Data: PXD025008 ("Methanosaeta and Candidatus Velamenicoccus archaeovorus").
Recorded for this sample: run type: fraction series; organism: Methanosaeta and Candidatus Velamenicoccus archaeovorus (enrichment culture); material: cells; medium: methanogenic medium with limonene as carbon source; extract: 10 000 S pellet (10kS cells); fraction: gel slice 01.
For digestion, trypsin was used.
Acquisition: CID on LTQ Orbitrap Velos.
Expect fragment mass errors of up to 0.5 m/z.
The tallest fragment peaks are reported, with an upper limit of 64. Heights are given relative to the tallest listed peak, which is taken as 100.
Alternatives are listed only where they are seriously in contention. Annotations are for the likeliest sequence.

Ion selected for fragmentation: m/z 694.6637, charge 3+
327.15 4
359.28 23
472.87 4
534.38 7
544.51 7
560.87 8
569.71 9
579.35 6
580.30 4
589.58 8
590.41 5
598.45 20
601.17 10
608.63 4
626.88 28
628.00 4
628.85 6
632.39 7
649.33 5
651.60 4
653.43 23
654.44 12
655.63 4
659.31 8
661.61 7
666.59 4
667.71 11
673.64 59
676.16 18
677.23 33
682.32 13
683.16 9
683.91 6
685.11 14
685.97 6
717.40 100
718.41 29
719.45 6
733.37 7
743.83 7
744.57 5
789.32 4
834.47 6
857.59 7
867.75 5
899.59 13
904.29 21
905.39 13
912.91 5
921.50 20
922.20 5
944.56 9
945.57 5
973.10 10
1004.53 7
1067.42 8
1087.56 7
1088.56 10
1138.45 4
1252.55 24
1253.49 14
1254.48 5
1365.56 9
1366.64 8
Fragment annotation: 717.40 y6, 359.28 y6++, 944.56 y9, 472.87 y9++, 899.59 y16++, 973.10 y17++, 676.16 b5, 789.32 b6, 904.29 b7, 1067.42 b8, 534.38 b8++, 1138.45 b9, 569.71 b9++, 598.45 b10++, 1252.55 b11, 626.88 b11++, 1365.56 b12, 718.41 y6 isotope, 905.39 b7 isotope, 945.57 y9 isotope, 1253.49 b11 isotope, 1366.64 b12 isotope
Interpretation: HFM[Oxidation]EDLDYAGGIPAVM[Oxidation]KR, 99%
Modified residues: oxidation on M3 and oxidation on M16; Theoretical neutral mass: 2080.9710 Da; Mass error: -0.8 ppm; Bond coverage: 10 of 17; Neutral mass: 2080.969 Da; Residues whose order the peaks leave open: M3-D5, P13-R18